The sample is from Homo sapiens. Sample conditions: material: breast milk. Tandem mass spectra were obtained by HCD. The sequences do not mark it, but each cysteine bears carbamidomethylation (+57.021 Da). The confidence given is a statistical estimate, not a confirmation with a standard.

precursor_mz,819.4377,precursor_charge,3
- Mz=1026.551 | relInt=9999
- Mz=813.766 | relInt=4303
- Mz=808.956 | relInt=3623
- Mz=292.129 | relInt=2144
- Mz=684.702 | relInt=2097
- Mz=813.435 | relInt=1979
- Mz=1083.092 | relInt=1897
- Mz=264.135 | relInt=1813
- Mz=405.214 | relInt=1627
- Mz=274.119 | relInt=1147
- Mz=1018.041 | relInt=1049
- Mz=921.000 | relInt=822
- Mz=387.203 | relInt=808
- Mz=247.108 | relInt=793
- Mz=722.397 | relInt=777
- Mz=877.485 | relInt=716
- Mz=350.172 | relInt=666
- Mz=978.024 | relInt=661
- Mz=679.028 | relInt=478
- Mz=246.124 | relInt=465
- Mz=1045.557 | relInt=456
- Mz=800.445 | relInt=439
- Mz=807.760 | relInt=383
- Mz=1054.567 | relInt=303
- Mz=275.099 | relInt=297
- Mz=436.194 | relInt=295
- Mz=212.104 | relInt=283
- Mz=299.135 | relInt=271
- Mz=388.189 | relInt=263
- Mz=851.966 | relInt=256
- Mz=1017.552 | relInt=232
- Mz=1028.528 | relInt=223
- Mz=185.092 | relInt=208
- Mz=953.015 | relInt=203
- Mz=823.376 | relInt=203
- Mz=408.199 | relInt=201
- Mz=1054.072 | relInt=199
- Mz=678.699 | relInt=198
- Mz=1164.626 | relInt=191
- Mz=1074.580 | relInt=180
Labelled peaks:
internal PS: 185.092
internal PN: 212.104
a2: 264.135
b2-H2O: 274.119
b2: 292.129
internal PNS: 299.135
y3: 350.172
b3-H2O: 387.203
b3-NH3: 388.189
b3: 405.214
internal PNSH: 436.194
y18+++: 684.702
y19+++: 722.397
y14-NH3++: 800.445
y14++: 808.956
p-H2O+++: 813.435
p-NH3+++: 813.766
b7-NH3: 823.376
y15++: 877.485
y16++: 921.000
y17++: 978.024
y18-H2O++: 1017.552
y18-NH3++: 1018.041
y18++: 1026.551
b18-NH3++: 1045.557
b18++: 1054.072
b18++ iso1: 1054.567
y19-NH3++: 1074.580
y19++: 1083.092
y20++: 1164.626
Candidates, best first: {"QYLPNSHPPTVVRRPNLHPSF": "highly likely"}
Chemical formula: C112H170N34O29; Error: +1.6 ppm; Matched intensity: 92%; Backbone bonds with an ion: 8 of 20; Protein: Kappa-casein (CSN3, P07498); Position in protein: 97-117